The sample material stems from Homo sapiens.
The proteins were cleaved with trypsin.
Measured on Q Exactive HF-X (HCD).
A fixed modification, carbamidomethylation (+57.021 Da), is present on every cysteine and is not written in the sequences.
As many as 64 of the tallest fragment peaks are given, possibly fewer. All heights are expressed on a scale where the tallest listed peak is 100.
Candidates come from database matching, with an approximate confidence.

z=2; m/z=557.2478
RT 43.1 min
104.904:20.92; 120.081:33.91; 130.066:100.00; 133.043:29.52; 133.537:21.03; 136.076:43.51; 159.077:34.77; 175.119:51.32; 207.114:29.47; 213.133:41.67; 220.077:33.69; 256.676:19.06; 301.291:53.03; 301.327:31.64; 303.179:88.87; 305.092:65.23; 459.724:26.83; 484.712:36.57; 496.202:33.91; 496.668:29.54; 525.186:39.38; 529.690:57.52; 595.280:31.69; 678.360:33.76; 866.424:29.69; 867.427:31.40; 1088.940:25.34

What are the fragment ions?
y1 175.119, y2 303.179, y5 678.360, y7 866.424, b3 305.092, a1 133.043, a2 220.077, F immonium 120.081, y7+i 867.427

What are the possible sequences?
CSGMLFDQR
Assignment confidence: 99%